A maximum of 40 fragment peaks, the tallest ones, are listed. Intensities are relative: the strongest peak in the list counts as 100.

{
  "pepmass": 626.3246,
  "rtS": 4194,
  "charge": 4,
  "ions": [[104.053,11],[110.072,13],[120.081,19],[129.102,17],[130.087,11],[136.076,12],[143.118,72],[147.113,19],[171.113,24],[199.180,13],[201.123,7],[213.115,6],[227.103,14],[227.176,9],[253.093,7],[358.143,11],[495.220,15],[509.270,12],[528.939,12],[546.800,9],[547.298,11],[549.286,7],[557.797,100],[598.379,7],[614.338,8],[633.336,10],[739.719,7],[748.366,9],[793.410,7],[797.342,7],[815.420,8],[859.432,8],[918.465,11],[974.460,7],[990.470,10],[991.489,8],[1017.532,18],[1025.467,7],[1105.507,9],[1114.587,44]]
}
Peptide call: GIDPPHSLTPEMIPPSDRSSLQK (confidence 0.90)
Formula: C108H176N30O36S
Precursor error: +4.3 ppm
Bond coverage: 7 of 22
Protein's organism: Mus musculus
Measured neutral mass: 2501.269 Da
Residues the ladder does not order: G1-I2, P4-T9, P10-M12, P15-Q22
Marked peaks:
147.113  y1
1017.532  y9
509.270  y9^2
1114.587  y10
557.797  y10^2
614.338  y11^2
528.939  y14^3
739.719  y20^3
171.113  b2
918.465  b9
129.102  y1-H2O
130.087  y1-NH3
549.286  y10-NH3^2
143.118  a2
201.123  internal SL
227.103  internal PE
358.143  internal PEM
633.336  internal PPHSLT
104.053  imm(M)
110.072  imm(H)

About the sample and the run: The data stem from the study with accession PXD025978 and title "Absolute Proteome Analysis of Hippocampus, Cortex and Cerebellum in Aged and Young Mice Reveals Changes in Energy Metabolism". Derived from Mus musculus. Peptides were generated by digestion with trypsin. These are HCD spectra acquired on Q Exactive HF.